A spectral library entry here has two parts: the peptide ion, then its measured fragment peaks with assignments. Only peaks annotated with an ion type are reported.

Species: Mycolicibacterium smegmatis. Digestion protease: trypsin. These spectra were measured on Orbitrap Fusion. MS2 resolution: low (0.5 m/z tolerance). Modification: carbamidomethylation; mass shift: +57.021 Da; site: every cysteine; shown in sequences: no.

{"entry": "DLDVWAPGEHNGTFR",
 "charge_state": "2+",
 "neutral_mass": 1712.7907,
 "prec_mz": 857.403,
 "masses": [159.16, 175.10, 201.14, 229.13, 326.22, 344.16, 415.27, 443.33, 507.84, 543.32, 629.25, 731.45, 848.50, 1014.54, 1015.61, 1085.54, 1086.71, 1271.73, 1272.85],
 "heights": [30.03, 47.63, 35.72, 26.20, 12.85, 68.31, 21.95, 21.77, 42.60, 13.02, 11.98, 11.79, 12.41, 100.00, 13.93, 39.14, 19.51, 30.44, 11.19],
 "annotation": ["immonium W", "y1", "a2", "b2", "b3-H2O", "b3", "a4", "b4", "y9²⁺", "y10²⁺", "b5", "y6", "prec-H2O²⁺", "y9", "y9 13C", "y10", "y10 13C", "y11", "y11 13C"]}
ID confidence: confident

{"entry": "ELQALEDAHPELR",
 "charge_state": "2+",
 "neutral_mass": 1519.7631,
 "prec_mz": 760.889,
 "masses": [175.18, 215.21, 225.13, 243.18, 288.13, 353.21, 371.18, 372.24, 424.21, 442.26, 514.27, 527.26, 540.54, 651.44, 652.45, 722.42, 723.32, 752.16, 837.53, 838.38, 853.45, 966.54, 967.53, 1079.60, 1080.51, 1150.62],
 "heights": [57.59, 70.32, 38.44, 28.58, 65.66, 87.88, 78.82, 22.37, 31.47, 44.05, 100.00, 23.55, 23.90, 53.24, 26.57, 60.27, 25.50, 18.49, 43.49, 29.90, 29.06, 75.80, 46.85, 76.79, 46.98, 46.85],
 "annotation": ["y1", "a2", "b2-H2O", "b2", "y2", "b3-H2O", "b3", "b3 13C", "b4-H2O", "b4", "y4", "a5", "y9²⁺", "y5", "y5 13C", "y6", "y6 13C", "prec-H2O²⁺", "y7", "y7 13C", "b8-NH3", "y8", "y8 13C", "y9", "y9 13C", "y10"]}
ID confidence: confident

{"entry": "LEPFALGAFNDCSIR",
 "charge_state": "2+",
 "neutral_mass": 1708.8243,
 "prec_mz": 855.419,
 "masses": [120.20, 175.11, 215.12, 243.19, 288.19, 375.20, 535.20, 650.27, 734.51, 764.42, 911.46, 982.35, 1039.42, 1040.50, 1152.46, 1153.52, 1223.67],
 "heights": [18.44, 72.76, 22.25, 26.33, 17.86, 17.21, 38.12, 21.37, 23.49, 20.40, 27.92, 17.47, 100.00, 60.00, 39.82, 34.90, 25.78],
 "annotation": ["immonium F", "y1", "a2", "b2", "y2", "y3", "y4", "y5", "y13²⁺", "y6", "y7", "y8", "y9", "y9 13C", "y10", "y10 13C", "y11"]}
ID confidence: confident